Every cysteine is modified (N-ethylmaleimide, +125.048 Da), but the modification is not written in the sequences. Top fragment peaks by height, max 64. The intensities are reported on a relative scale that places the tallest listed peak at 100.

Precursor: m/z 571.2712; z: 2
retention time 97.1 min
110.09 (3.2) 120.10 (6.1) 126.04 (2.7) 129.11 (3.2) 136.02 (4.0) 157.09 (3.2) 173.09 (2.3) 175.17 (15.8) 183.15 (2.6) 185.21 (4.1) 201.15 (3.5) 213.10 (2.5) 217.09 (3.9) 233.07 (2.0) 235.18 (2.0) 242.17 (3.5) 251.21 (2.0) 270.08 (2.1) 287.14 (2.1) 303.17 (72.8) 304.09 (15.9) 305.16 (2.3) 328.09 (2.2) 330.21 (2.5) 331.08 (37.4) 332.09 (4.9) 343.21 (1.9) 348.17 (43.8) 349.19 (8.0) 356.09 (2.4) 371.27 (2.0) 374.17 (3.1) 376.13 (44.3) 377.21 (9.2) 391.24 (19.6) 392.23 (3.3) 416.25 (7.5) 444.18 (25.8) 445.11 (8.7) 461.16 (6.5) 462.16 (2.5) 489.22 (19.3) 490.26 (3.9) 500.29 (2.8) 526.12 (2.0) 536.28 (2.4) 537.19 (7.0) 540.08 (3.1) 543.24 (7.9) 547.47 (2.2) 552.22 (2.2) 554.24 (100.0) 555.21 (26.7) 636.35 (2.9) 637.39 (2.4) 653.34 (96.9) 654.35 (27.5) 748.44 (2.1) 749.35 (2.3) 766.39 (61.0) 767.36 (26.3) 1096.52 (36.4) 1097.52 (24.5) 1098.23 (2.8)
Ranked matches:
1. CFLVYSER - 99%
Mods: only the fixed ones | Elemental formula: C52H76N12O15S | Mass error: +0.4 ppm | Share of listed intensity explained: 63% | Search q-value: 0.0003 | Precursor neutral mass: 1140.528 Da
Peak annotations:
110.09 (3.2)(?) 120.10 (6.1)(F immonium) 126.04 (2.7)(?) 129.11 (3.2)(?) 136.02 (4.0)(Y immonium) 157.09 (3.2)(y1-H2O) 173.09 (2.3)(?) 175.17 (15.8)(y1) 183.15 (2.6)(?) 185.21 (4.1)(?) 201.15 (3.5)(a1) 213.10 (2.5)(?) 217.09 (3.9)(?) 233.07 (2.0)(?) 235.18 (2.0)(?) 242.17 (3.5)(?) 251.21 (2.0)(?) 270.08 (2.1)(?) 287.14 (2.1)(y2-NH3) 303.17 (72.8)(?) 304.09 (15.9)(?) 305.16 (2.3)(?) 328.09 (2.2)(?) 330.21 (2.5)(?) 331.08 (37.4)(?) 332.09 (4.9)(?) 343.21 (1.9)(?) 348.17 (43.8)(a2) 349.19 (8.0)(?) 356.09 (2.4)(?) 371.27 (2.0)(?) 374.17 (3.1)(y3-NH3) 376.13 (44.3)(b2) 377.21 (9.2)(b2 iso1) 391.24 (19.6)(y3) 392.23 (3.3)(y3 iso1) 416.25 (7.5)(?) 444.18 (25.8)(?) 445.11 (8.7)(?) 461.16 (6.5)(a3) 462.16 (2.5)(?) 489.22 (19.3)(b3) 490.26 (3.9)(b3 iso1) 500.29 (2.8)(?) 526.12 (2.0)(?) 536.28 (2.4)(y4-H2O) 537.19 (7.0)(y4-NH3) 540.08 (3.1)(?) 543.24 (7.9)(?) 547.47 (2.2)(?) 552.22 (2.2)(?) 554.24 (100.0)(y4) 555.21 (26.7)(y4 iso1) 636.35 (2.9)(y5-NH3) 637.39 (2.4)(?) 653.34 (96.9)(y5) 654.35 (27.5)(y5 iso1) 748.44 (2.1)(y6-H2O) 749.35 (2.3)(y6-NH3) 766.39 (61.0)(y6) 767.36 (26.3)(y6 iso1) 1096.52 (36.4)(?) 1097.52 (24.5)(?) 1098.23 (2.8)(?)

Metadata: The study's record names Homo sapiens and Mus musculus. The sample: extract: in-gel tryptic digest. Protein cleavage by trypsin. Which instrument and fragmentation? Orbitrap Fusion Lumos and HCD. Fragments were measured at unit resolution, so match them within 0.5 m/z.